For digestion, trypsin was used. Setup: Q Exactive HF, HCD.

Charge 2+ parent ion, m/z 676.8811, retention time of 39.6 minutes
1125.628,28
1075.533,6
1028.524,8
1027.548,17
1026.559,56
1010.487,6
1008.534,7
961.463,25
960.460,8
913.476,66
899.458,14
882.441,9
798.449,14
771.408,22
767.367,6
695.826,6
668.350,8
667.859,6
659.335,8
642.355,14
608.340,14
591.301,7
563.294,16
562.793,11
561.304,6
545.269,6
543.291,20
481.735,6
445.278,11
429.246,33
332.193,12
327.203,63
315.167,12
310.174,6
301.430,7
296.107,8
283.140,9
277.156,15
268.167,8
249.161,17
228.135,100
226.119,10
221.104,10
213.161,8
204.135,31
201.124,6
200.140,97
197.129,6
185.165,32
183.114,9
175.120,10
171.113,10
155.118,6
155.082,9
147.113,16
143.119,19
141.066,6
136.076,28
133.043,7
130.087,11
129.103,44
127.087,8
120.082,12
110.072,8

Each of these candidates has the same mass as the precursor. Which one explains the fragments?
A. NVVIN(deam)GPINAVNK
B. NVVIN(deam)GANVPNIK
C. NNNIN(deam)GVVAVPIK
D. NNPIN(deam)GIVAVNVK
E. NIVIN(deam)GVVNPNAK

(E)

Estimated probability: 0.99
What each peak is: 129.10 = y1-H2O | 130.09 = y1-NH3 | 147.11 = y1 | 185.17 = internal IV-CO | 200.14 = a2 | 201.12 = y2-NH3 | 213.16 = internal IV | 228.14 = b2 | 283.14 = internal PNA | 310.17 = b3-NH3 | 315.17 = y3-NH3 | 327.20 = b3 | 332.19 = y3 | 429.25 = y4 | 543.29 = y5 | 642.36 = y6 | 798.45 = y8 | 913.48 = y9 | 1026.56 = y10 | 1125.63 = y11